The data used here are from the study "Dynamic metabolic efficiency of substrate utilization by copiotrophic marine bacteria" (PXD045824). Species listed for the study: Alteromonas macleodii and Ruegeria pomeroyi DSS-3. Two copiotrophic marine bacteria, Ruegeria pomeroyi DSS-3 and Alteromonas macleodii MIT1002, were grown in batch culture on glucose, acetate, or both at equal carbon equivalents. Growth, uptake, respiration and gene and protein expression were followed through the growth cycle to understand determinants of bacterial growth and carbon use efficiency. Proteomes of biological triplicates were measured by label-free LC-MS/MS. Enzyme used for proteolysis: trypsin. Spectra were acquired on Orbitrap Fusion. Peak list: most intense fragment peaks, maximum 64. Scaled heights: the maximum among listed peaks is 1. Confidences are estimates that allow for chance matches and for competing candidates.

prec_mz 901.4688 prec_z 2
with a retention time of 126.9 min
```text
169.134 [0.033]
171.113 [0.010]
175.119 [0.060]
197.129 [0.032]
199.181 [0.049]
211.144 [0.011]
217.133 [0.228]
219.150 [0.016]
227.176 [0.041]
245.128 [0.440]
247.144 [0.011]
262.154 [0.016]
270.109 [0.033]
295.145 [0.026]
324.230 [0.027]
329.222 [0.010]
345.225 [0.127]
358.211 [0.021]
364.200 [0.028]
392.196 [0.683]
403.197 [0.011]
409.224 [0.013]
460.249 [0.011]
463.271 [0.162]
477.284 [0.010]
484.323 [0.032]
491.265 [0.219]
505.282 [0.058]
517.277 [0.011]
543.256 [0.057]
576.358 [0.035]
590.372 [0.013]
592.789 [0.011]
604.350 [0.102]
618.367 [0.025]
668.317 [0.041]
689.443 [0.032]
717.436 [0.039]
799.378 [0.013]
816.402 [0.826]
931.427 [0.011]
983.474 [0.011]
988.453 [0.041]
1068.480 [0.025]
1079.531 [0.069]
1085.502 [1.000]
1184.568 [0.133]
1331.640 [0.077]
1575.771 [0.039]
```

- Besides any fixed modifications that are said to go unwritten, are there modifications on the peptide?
  No, none to report.

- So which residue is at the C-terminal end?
  That is arginine (R).

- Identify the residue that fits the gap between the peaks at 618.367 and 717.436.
  Observed difference: 99.069. Matching residue: valine (V). Residue mass: 99.068.

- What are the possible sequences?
  LLPFFVPGDPAMGDAVR
P(correct): 99%

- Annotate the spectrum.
  169.134: int VP-CO, 171.113: int AV, 175.119: y1, 197.129: int VP, 199.181: a2, 211.144: int LP, 217.133: int PF-CO, 219.150: int FV-CO, 227.176: b2, 245.128: int PF, 247.144: int FV, 270.109: int PGD, 295.145: int FF, 324.230: b3, 345.225: y3, 358.211: int LPF, 392.196: int PFF, 460.249: y4, 491.265: int PFFV, 505.282: int LPFF, 517.277: y5, 543.256: y11²⁺, 590.372: a5, 592.789: y12²⁺, 618.367: b5, 717.436: b6, 799.378: y8-NH3, 816.402: y8, 931.427: y9, 988.453: y10, 1068.480: y11-NH3, 1085.502: y11, 1184.568: y12, 1331.640: y13, 1575.771: y15

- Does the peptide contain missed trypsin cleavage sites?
  There are none.

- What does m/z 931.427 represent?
  m/z 931.427 is identified as y9, representing the last 9 residues (DPAMGDAVR), charge 1+.